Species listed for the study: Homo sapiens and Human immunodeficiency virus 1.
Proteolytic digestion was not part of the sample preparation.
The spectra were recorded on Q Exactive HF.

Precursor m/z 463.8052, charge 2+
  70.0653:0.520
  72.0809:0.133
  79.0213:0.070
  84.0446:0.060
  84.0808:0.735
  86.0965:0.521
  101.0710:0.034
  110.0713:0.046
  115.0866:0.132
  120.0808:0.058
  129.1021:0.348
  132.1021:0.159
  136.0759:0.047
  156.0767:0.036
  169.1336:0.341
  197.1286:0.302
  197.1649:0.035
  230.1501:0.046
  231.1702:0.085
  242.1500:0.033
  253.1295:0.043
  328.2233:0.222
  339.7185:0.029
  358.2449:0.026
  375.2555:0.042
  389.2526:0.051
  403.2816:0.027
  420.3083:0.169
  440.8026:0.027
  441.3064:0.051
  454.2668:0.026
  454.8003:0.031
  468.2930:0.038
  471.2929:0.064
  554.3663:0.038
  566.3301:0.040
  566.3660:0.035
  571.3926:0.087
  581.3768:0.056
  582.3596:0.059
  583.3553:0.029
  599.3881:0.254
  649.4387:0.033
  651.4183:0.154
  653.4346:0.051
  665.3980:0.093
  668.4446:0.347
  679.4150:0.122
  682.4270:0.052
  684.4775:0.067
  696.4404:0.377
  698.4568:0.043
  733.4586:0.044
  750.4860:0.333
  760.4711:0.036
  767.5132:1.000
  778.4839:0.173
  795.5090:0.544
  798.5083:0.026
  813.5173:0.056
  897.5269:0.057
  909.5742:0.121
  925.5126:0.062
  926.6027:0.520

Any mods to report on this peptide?
None to report.

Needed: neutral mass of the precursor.
The value is 925.596 Da, the product of (m/z − 1.00728) and 2.

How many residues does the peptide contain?
Peptide length = 8 residues.

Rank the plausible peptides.
KTKQLPVL (prob. 0.95)

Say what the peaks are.
70.0653 = immonium P, 72.0809 = immonium V, 84.0446 = immonium Q-NH3, 84.0808 = immonium K-NH3, 86.0965 = immonium L/I, 101.0710 = immonium Q, 132.1021 = y1, 230.1501 = b2, 231.1702 = y2, 328.2233 = y3, 339.7185 = b6-H2O^2, 358.2449 = b3, 389.2526 = b7-H2O^2, 441.3064 = y4, 454.8003 = p-H2O^2, 468.2930 = b4-H2O, 471.2929 = int(TKQL), 571.3926 = a5, 581.3768 = b5-H2O, 582.3596 = b5-NH3, 599.3881 = b5, 668.4446 = a6, 679.4150 = b6-NH3, 696.4404 = b6, 767.5132 = a7, 778.4839 = b7-NH3, 795.5090 = b7, 798.5083 = y7, 926.6027 = p

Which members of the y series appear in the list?
y1, y2, y3, y4 and y7.

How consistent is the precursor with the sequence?
The calculated m/z equals 463.8053; accordingly, the error equals -0.2 ppm.